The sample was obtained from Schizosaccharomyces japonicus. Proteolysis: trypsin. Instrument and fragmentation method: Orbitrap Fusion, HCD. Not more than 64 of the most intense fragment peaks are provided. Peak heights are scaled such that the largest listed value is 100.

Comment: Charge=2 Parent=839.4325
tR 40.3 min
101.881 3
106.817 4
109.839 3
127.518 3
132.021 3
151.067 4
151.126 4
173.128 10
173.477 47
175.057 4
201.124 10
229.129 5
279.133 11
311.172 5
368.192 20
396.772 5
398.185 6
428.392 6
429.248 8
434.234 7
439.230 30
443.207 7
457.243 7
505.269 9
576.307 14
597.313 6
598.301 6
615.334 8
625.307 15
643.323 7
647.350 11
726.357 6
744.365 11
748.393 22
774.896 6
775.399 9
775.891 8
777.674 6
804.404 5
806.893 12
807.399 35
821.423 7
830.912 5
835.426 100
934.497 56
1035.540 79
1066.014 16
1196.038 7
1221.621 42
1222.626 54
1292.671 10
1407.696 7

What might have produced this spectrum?
#1 SIAGGAWTVSTAAATSAR (99%)

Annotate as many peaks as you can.
a2 at 173.13, b2 at 201.12, y2-NH3 at 229.13, b4-H2O at 311.17, b5-H2O at 368.19, a6 at 429.25, y4 at 434.23, b6-H2O at 439.23, b6 at 457.24, y5 at 505.27, y6 at 576.31, b7-H2O at 625.31, b7 at 643.32, y7 at 647.35, b8-H2O at 726.36, b8 at 744.37, y8 at 748.39, precursor-NH3++ at 830.91, y9 at 835.43, y10 at 934.50, y11 at 1035.54, y12 at 1221.62, y12 M+1 at 1222.63, y13 at 1292.67

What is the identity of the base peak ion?
The ion observed at m/z 835.426 is y9. It represents the last 9 residues (STAAATSAR), charge 1+.

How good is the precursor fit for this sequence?
Error in ppm: +1.3 (calculated m/z 839.4314).

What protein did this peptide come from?
60S ribosomal protein L43-B (rpl43a, B6K2P4), residues 65 to 82.

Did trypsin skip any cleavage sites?
It has none.